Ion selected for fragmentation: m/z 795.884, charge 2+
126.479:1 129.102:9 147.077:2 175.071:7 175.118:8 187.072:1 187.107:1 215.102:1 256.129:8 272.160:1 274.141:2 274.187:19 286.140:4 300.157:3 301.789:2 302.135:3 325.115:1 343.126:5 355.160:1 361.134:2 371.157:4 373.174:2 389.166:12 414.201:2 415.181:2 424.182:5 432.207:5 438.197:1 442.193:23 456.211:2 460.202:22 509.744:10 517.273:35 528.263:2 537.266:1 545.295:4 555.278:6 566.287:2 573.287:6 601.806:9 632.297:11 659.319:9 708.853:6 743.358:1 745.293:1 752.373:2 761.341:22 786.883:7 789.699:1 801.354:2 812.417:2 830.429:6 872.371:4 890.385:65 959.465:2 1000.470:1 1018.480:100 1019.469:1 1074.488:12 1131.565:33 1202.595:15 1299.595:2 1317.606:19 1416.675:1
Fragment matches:
147.077 → a2
175.071 → b2
175.118 → y1
187.072 → int DA
187.107 → int SV
215.102 → int VD
256.129 → b3-H2O
274.141 → b3
274.187 → y2
286.140 → int VDA
300.157 → int DAI
302.135 → int SVD
371.157 → b4-H2O
373.174 → int SVDA
389.166 → b4
432.207 → a5
442.193 → b5-H2O
460.202 → b5
509.744 → y9++
517.273 → y5
545.295 → a6
555.278 → b6-H2O
566.287 → y10++
573.287 → b6
601.806 → y11++
632.297 → y6
659.319 → y12++
708.853 → y13++
743.358 → y14-H2O++
752.373 → y14++
761.341 → y7
786.883 → prec-H2O++
812.417 → b8-H2O
830.429 → b8
872.371 → y8-H2O
890.385 → y8
959.465 → b9
1000.470 → y9-H2O
1018.480 → y9
1074.488 → b10
1131.565 → y10
1202.595 → y11
Sequence: SSVDAIKEEDGGEVR, probability 99%
Formula: C64H107N19O28
Explained intensity: 88%
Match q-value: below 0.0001
Protein's organism: Sordaria macrospora
Observed mass: 1589.753 Da
Cleavage: one end was not made by the enzyme
Stretches of unproven order: G11-E13

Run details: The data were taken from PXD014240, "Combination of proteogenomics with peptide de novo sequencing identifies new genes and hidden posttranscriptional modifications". In terms of species, the sample is from Sordaria macrospora. Experimental condition: strain: R19027 (wild type); genotype: wild type; genome: PRJNA391581; material: mycelium; time: 7 days; medium: BMM liquid medium; method: trypsin digestion, pH 8. For digestion, trypsin was used.